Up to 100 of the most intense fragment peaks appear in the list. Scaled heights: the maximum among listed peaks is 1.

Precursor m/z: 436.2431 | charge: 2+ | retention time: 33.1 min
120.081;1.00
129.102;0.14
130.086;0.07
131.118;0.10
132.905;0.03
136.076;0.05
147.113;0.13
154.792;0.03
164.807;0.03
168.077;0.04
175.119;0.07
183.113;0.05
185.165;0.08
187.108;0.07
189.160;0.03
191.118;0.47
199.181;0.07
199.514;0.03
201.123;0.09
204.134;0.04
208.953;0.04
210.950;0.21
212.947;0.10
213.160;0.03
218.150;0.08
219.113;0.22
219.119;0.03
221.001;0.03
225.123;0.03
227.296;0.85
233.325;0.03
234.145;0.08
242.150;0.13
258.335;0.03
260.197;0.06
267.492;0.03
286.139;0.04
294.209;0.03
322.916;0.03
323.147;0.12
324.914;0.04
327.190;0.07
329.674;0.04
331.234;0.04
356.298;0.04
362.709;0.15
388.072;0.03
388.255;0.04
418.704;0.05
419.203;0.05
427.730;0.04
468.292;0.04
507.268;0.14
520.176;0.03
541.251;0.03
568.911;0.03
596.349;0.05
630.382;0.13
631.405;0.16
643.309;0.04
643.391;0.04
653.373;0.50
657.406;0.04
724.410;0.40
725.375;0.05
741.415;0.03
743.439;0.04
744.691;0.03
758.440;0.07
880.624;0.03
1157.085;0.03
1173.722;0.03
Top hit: FAGQHIAK - confident, 99%
PTMs: none | Chemical formula: C40H62N12O10 | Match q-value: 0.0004 | Protein: Filamin-A (FLNA, P21333) | Taxon: Homo sapiens | Observed mass: 870.472 Da | Residues the ladder does not order: none
What each peak is:
120.08  immonium F
129.10  y1-H2O
130.09  y1-NH3
147.11  y1
191.12  a2
201.12  y2-NH3
218.15  y2
219.11  b2
323.15  int. GQH
327.19  y6^2+
331.23  y3
362.71  y7^2+
427.73  p-NH3^2+
468.29  y4
541.25  b5
596.35  y5
653.37  y6
724.41  y7
725.38  b7

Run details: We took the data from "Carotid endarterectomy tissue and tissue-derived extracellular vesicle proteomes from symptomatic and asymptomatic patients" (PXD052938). In terms of species, the sample is from Homo sapiens. Carotid endarterectomy specimens from symptomatic and asymptomatic patients were dissected into the maximally diseased plaque zone and adjacent marginal zones. Extracellular vesicles were isolated from each region and profiled by label-free proteomics alongside a subset of intact tissues. The aim is to see how the plaque vesicle proteome differs by symptom status and tissue region. Protein digestion was performed with trypsin. Precursors were fragmented using HCD; instrument: Orbitrap Exploris 480.